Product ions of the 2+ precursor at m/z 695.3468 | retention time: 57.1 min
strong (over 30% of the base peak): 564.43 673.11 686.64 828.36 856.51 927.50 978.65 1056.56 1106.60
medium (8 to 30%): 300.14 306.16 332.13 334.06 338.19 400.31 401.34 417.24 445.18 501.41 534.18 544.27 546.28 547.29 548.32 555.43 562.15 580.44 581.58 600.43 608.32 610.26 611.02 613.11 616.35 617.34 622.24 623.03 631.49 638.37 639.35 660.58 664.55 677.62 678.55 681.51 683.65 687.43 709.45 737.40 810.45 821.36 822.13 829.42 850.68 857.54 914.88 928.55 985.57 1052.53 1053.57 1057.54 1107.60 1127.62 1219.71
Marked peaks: 686.64 precursor-H2O++ | 1056.56 y8+ | 856.51 y6+ | 306.16 a2+ | 1057.54 y8+ isotope | 681.51 b5+ | 580.44 y4+ | 985.57 y7+ | 534.18 b4+ | 334.06 b2+ | 709.45 y5+ | 1219.71 y9+ | 810.45 b6+ | 857.54 y6+ isotope
Best candidate: [+57.0215]-LYAEFENYKR - favoured, 80%
Measured neutral mass: 1388.679 Da

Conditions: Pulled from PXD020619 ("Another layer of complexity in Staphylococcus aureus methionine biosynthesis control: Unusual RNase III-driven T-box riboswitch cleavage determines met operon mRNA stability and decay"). The sample analysed here came from Staphylococcus aureus subsp. aureus str. Newman. Recorded for this sample: strain: Newman; material: cells; medium: chemically defined medium without methionine; treatment: methionine addition after methionine deprivation; dose: 10 mM methionine; time: 240 min after methionine addition; method: Orbitrap Elite, label-free. Protease: trypsin. Fragmented using CID. Fragment masses are of low resolution, good to about 0.5 m/z.